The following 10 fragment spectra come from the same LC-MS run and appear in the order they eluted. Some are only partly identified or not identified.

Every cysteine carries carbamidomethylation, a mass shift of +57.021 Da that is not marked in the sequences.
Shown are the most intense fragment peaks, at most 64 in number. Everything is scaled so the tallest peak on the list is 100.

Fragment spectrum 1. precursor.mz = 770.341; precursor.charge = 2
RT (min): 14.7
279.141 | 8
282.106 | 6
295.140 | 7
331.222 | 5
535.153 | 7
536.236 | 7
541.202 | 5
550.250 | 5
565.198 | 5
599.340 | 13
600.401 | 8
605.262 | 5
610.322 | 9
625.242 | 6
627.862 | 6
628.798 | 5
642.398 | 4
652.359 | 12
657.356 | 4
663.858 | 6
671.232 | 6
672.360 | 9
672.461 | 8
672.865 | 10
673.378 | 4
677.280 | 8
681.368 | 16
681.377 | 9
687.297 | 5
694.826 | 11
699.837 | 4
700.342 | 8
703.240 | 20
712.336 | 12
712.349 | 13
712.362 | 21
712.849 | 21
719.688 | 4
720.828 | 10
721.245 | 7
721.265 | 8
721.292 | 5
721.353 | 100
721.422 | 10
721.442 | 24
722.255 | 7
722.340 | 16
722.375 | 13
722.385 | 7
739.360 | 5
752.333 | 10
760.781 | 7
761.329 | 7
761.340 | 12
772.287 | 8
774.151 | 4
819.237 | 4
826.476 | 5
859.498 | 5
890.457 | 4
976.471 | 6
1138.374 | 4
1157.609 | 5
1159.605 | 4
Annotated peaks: y2 = 331.222; y6 = 721.442; b5 = 565.198; b7 = 819.237; y11-H2O^2 = 677.280; b3-H2O = 279.141; b7-H3PO4 = 721.265; precursor-H3PO4^2 = 721.353; precursor-H2O^2 = 761.340
What it could be:
* APQTS[Phospho]SS[Phospho]PPPVRR (30%)
* APQT[Phospho]SSS[Phospho]PPPVRR (25%)
* APQTSS[Phospho]S[Phospho]PPPVRR (20%)
* something else (25%)

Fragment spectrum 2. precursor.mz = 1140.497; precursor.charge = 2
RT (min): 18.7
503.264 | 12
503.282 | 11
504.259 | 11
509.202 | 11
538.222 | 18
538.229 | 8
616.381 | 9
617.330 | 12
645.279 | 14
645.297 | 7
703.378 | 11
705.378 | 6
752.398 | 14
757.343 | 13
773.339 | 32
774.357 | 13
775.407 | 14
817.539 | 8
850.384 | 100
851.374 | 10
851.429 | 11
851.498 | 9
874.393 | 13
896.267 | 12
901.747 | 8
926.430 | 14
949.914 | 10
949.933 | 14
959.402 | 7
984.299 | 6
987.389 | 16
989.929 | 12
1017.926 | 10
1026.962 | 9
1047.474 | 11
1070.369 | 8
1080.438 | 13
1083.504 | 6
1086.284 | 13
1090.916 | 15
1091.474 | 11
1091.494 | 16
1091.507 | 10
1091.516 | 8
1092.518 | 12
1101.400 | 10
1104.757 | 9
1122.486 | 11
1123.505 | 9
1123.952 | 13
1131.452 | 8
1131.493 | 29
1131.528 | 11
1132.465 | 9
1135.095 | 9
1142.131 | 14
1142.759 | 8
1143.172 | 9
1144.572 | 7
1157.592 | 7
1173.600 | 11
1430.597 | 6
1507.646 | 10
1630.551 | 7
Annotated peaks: y7 = 850.384; y13 = 1507.646; y17^2 = 989.929; b6 = 645.279; b7 = 773.339; b8 = 874.393; b13 = 1430.597; y7-H3PO4 = 752.398; precursor-H3PO4^2 = 1091.507; precursor-H2O^2 = 1131.493
What it could be:
* ETAQNTQTGNQQEPS[Phospho]PNLSR (60%)
* ETAQNTQTGNQQEPSPNLS[Phospho]R (25%)
Protein: Structure-specific endonuclease subunit SLX4 (SLX4, Q8IY92)

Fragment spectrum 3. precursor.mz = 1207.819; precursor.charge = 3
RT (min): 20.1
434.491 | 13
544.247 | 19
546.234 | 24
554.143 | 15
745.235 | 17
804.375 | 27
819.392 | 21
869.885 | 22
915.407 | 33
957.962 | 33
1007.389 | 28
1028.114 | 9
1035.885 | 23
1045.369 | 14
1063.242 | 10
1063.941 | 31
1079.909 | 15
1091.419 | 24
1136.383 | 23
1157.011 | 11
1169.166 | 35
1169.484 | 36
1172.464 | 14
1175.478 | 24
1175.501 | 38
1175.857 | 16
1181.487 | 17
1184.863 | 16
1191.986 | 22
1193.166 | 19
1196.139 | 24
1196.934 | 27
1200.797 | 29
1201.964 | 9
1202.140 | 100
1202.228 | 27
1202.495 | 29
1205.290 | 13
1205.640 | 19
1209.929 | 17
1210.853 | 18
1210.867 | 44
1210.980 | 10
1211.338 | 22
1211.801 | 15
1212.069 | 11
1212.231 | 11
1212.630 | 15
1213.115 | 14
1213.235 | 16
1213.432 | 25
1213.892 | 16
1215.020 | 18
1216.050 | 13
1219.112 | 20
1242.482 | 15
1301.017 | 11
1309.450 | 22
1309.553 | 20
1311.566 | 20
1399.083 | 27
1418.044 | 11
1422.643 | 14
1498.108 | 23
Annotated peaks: y8 = 819.392; y11 = 1181.487; y13 = 1309.553; y14 = 1422.643; b6 = 544.247; b19^2 = 1007.389; b20^2 = 1035.885; b25^2 = 1301.017; b21-H2O^2 = 1091.419; precursor-NH3^3 = 1202.140
What it could be:
* KEGGGDSSASS[Phospho]PTEEEQEQGEIGACSDEGTAQEGK (30%)
* KEGGGDSSAS[Phospho]SPTEEEQEQGEIGACSDEGTAQEGK (10%)
* KEGGGDSS[Phospho]ASSPTEEEQEQGEIGACSDEGTAQEGK (10%)
* KEGGGDS[Phospho]SASSPTEEEQEQGEIGACSDEGTAQEGK (10%)
* something else (40%)

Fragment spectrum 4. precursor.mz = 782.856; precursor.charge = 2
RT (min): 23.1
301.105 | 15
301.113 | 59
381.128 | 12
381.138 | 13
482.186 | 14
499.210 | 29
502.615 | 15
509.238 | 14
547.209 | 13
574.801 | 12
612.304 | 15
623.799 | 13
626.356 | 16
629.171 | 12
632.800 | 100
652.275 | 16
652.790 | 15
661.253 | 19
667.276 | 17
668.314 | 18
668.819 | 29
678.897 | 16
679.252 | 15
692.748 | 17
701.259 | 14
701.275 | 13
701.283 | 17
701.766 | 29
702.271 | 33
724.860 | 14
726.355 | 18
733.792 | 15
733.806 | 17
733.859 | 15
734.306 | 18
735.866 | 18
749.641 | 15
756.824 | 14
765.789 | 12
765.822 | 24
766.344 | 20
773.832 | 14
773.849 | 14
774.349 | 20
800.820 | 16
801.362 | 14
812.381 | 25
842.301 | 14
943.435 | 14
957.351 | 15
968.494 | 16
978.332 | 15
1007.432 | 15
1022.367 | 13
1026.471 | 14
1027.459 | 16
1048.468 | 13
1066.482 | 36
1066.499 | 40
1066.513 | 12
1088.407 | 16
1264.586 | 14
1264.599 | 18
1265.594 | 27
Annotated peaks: y10 = 1066.499; y12 = 1264.599; y12^2 = 632.800; y13^2 = 668.314; b3 = 301.113; b5 = 499.210; y6-H3PO4 = 626.356; y10-H2O = 1048.468; y12-H2O^2 = 623.799; b4-NH3 = 381.138; b5-NH3 = 482.186; precursor-H3PO4^2 = 733.859; precursor-H2O^2 = 773.849; precursor-NH3^2 = 774.349; y13^2+i = 668.819; y12+i = 1265.594
What it could be:
* NDAPTPGTSTT[Phospho]PGLR (65%)
* NDAPTPGTST[Phospho]TPGLR (15%)
* NDAPTPGTS[Phospho]TTPGLR (5%)
* something else (15%)
Protein: Transducin-like enhancer protein 3 (TLE3, Q04726)

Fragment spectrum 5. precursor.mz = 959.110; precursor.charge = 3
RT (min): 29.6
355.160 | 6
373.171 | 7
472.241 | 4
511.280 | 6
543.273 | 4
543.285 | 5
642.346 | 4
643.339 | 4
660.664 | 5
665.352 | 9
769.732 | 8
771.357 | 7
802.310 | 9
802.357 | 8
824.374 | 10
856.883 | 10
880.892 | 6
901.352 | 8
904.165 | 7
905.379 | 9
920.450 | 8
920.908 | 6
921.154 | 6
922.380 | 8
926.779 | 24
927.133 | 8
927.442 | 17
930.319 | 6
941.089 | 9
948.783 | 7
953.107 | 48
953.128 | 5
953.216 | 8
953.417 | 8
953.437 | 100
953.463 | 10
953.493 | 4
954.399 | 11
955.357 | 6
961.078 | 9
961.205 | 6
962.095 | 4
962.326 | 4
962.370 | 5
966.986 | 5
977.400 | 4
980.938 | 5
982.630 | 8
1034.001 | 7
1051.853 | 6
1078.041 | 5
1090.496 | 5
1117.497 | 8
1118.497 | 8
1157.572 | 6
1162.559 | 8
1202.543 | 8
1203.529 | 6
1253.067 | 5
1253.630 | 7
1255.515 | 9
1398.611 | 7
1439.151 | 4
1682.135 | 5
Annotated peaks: y12^2 = 665.352; y15^2 = 856.883; y18^2 = 1034.001; y19^2 = 1117.497; y21^2 = 1202.543; b4 = 373.171; b5 = 472.241; b6 = 543.273; b7 = 642.346; b4-H2O = 355.160; precursor-H2O^3 = 953.107; precursor-NH3^3 = 953.437
What it could be:
* ESGVVAVS[Phospho]PEKSES[Phospho]PQKEDGLSSQLK (65%)
* ESGVVAVS[Phospho]PEKS[Phospho]ESPQKEDGLSSQLK (20%)
* something else (15%)
Protein: Msx2-interacting protein (SPEN, Q96T58)

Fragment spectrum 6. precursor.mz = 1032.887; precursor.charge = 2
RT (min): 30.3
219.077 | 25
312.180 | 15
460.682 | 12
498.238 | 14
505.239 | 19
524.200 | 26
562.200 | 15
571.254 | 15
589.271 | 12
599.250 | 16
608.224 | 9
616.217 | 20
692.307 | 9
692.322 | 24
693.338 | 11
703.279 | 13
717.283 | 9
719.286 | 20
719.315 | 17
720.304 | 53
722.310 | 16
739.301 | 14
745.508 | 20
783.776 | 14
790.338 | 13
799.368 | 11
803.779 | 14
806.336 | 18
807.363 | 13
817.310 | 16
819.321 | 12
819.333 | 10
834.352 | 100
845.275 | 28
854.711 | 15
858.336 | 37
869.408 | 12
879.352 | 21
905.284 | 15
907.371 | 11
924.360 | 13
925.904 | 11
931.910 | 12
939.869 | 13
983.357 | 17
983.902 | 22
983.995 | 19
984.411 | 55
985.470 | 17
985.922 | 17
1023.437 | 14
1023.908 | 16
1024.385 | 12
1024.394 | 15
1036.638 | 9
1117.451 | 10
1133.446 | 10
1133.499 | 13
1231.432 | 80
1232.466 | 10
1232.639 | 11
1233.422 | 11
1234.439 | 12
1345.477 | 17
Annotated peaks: y10 = 1231.432; y10^2 = 616.217; y11 = 1345.477; y14^2 = 858.336; b2 = 219.077; b6 = 720.304; b7 = 834.352; y6-H3PO4 = 719.286; y8-H3PO4 = 907.371; y10-H3PO4 = 1133.446; b6-NH3 = 703.279; b7-NH3 = 817.310; a6 = 692.307; precursor-H3PO4^2 = 983.902; precursor-NH3^2 = 1024.385
What it could be:
* MSMQELNPETST[Phospho]DCDAR (55%)
* MSMQELNPETS[Phospho]TDCDAR (25%)
* MSMQELNPET[Phospho]STDCDAR (10%)
Protein: RecQ-like DNA helicase BLM (BLM, P54132)

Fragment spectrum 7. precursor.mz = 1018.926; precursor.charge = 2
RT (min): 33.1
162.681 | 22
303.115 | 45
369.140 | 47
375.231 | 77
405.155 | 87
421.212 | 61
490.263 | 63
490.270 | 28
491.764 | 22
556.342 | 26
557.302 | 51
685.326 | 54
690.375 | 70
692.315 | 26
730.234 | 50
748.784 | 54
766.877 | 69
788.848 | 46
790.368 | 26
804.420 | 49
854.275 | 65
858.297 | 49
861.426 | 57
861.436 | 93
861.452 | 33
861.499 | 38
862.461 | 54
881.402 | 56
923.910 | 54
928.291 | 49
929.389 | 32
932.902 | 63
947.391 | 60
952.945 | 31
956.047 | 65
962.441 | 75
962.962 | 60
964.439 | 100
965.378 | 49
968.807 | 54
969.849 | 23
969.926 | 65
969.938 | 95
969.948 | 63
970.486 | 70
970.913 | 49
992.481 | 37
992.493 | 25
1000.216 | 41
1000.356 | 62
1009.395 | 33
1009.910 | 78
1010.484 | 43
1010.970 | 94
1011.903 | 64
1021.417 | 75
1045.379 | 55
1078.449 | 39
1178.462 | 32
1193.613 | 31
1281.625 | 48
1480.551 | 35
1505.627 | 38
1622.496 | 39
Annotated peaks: y3 = 375.231; y4 = 490.263; y6 = 690.375; y7 = 804.420; y8 = 861.436; y9 = 992.481; b4 = 405.155; b10 = 1045.379; b10-H3PO4 = 947.391; b11-H3PO4 = 1078.449; precursor-H3PO4^2 = 969.938; precursor-H2O^2 = 1009.910
What it could be:
* SSTEGSES[Phospho]SIMGNSIDTVR (35%)
* S[Phospho]STEGSESSIMGNSIDTVR (15%)
* SSTEGSESS[Phospho]IMGNSIDTVR (15%)
* SSTEGS[Phospho]ESSIMGNSIDTVR (15%)
* something else (20%)

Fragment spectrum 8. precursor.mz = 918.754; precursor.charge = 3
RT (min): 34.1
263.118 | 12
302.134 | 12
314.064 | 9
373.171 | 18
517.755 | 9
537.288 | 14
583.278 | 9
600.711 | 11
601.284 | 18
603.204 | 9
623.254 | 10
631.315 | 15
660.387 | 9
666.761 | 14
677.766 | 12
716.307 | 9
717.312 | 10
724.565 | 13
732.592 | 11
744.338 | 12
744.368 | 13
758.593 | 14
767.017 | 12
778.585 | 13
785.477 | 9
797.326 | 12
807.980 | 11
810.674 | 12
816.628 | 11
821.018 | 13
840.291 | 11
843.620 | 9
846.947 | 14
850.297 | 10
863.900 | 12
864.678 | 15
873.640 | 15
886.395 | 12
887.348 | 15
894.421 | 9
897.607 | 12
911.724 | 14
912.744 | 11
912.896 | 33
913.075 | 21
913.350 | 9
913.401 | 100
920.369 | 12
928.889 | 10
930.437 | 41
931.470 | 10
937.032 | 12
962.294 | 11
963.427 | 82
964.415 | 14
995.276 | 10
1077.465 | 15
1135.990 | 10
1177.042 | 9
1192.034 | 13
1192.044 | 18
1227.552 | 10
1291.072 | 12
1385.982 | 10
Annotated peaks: y9 = 931.470; y18^2 = 912.896; y19^2 = 963.427; y21^2 = 1077.465; b3 = 302.134; b4 = 373.171; b6 = 601.284; b7 = 716.307; b9 = 930.437; y13-NH3^2 = 677.766; y18-H3PO4^2 = 863.900; precursor-H2O^3 = 912.744; precursor-NH3^3 = 913.075
What it could be:
* SVDALDDLTPPSTAESGS[Phospho]RSPTSNGGR (20%)
* SVDALDDLTPPSTAESGSRS[Phospho]PTSNGGR (20%)
* SVDALDDLTPPSTAES[Phospho]GSRSPTSNGGR (15%)
* SVDALDDLTPPS[Phospho]TAESGSRSPTSNGGR (10%)
* something else (35%)

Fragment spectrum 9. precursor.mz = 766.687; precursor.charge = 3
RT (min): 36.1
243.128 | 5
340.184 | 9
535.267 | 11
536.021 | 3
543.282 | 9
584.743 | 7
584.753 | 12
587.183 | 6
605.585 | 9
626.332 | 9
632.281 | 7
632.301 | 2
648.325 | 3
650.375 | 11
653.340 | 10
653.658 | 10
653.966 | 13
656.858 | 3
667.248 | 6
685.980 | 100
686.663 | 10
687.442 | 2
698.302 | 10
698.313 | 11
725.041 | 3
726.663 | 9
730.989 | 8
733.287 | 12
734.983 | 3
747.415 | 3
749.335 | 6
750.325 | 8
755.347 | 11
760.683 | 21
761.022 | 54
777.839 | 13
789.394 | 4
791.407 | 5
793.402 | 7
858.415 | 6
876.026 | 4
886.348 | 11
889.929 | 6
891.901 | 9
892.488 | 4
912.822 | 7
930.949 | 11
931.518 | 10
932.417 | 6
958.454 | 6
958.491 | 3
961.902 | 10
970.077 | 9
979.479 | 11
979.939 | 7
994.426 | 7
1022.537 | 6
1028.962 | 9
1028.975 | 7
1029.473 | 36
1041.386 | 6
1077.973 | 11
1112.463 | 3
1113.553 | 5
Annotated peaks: y6 = 789.394; y11^2 = 698.302; y16^2 = 979.939; y17^3 = 685.980; b3 = 340.184; y7-H3PO4 = 858.415; y16-H3PO4^2 = 930.949; y17-H3PO4^2 = 979.479; b10-H2O = 1113.553; precursor-H2O^3 = 760.683; precursor-H2O^3+i = 761.022
What it could be:
* ELPPELSHLDPNS[Phospho]PMREEK (90%)
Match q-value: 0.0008
Protein: Chromatin remodeling regulator CECR2 (CECR2, Q9BXF3)

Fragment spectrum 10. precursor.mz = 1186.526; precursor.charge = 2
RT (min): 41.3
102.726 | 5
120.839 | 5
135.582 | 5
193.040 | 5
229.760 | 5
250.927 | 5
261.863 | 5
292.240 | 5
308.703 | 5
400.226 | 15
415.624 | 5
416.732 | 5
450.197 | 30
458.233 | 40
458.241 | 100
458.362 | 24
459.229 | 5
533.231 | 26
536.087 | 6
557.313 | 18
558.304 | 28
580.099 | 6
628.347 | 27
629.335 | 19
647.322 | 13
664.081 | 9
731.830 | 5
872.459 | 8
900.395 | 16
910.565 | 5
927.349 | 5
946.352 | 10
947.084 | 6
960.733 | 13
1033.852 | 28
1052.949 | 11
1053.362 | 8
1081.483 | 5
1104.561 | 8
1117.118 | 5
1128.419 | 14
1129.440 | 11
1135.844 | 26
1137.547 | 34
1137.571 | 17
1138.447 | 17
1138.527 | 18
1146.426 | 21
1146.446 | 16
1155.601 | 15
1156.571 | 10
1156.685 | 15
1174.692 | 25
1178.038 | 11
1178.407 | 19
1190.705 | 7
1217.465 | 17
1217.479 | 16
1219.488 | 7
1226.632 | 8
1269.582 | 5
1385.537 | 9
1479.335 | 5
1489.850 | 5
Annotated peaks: y4 = 458.233; y5 = 557.313; y6 = 628.347; y8 = 872.459; y11 = 1155.601; y12 = 1226.632; b4 = 450.197; b8 = 946.352; b10 = 1146.426; b11 = 1217.479; b13 = 1385.537; y11-H2O = 1137.571; b5-H2O = 533.231; b10-H2O = 1128.419; precursor-H3PO4^2 = 1137.547
What it could be:
* SAYQTIDS[Phospho]AEAPADPFAVPEGR (70%)
* SAYQT[Phospho]IDSAEAPADPFAVPEGR (15%)
* something else (15%)
Protein: Type-1 angiotensin II receptor-associated protein (AGTRAP, Q6RW13)

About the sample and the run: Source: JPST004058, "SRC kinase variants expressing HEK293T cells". organism=Homo sapiens. Sample conditions: strain: HEK293T; material: cell lysate; extract: TiO2 phosphopeptide enrichment; genotype: GFP only (control). Protease for the digest: trypsin.